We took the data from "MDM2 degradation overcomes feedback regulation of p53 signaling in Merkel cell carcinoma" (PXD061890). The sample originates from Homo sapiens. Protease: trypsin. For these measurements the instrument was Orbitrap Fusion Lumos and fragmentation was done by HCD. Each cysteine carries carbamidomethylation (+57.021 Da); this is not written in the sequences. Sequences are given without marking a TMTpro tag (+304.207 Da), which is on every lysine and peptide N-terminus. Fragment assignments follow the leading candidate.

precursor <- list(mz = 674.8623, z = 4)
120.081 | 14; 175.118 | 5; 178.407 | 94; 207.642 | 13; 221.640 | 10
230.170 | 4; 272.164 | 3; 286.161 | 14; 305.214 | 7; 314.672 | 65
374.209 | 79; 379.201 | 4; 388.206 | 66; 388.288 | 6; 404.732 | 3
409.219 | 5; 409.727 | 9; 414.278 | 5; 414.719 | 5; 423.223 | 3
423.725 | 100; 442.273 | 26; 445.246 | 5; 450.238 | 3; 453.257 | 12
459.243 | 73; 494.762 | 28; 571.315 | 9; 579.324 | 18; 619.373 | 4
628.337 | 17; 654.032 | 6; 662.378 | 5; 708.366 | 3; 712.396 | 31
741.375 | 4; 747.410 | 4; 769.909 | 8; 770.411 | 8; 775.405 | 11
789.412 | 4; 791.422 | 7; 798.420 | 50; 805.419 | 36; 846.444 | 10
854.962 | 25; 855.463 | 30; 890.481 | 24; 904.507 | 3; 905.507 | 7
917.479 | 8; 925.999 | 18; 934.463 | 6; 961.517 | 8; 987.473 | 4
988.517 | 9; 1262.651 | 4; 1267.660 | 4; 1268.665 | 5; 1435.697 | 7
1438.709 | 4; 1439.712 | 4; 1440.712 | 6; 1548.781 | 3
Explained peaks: 175.118 [y1 +R]; 409.219 [y3 +FS]; 579.324 [y5 +GI]; 708.366 [y6 +E]; 805.419 [y7 +P]; 934.463 [y8 +E]; 712.396 [y10 2+ +GK]; 769.909 [y11 2+ +D]; 798.420 [y12 2+ +G]; 854.962 [y13 2+ +L]; 890.481 [y14 2+ +A]; 925.999 [y15 2+ +A]; 961.517 [y16 2+ +A]; 442.273 [b1 +H]; 221.640 [b1 2+]; 571.315 [b2 +E]; 286.161 [b2 2+]; 628.337 [b3 +G]; 314.672 [b3 2+]; 775.405 [b4 +F]; 388.206 [b4 2+]; 846.444 [b5 +A]; 423.725 [b5 2+]; 917.479 [b6 +A]; 459.243 [b6 2+]; 988.517 [b7 +A]; 494.762 [b7 2+]; 789.412 [y12-H2O 2+]; 379.201 [b4-H2O 2+]; 414.719 [b5-H2O 2+]; 450.238 [b6-H2O 2+]; 414.278 [a1]; 747.410 [a4]; 619.373 [GKE internal]; 662.378 [GDGK internal]; 120.081 [imm(F)]; 305.214 [tag ion]; 770.411 [y11 2+ M+1]; 855.463 [y13 2+ M+1]
ID: HEGFAAALGDGKEPEGIFSR
Certainty: firm, 99%
Next best: -
PTMs: only the fixed ones
Chemical formula: C108[13C]14H188N28[15N]4O36
Precursor mass error: -0.5 ppm
Explained intensity: 72%
Bonds covered: 16 of 19
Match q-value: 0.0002
Protein match: Large ribosomal subunit protein bL20m (MRPL20, Q9BYC9)
Residues whose order the peaks leave open: G11-K12, G16-I17, F18-S19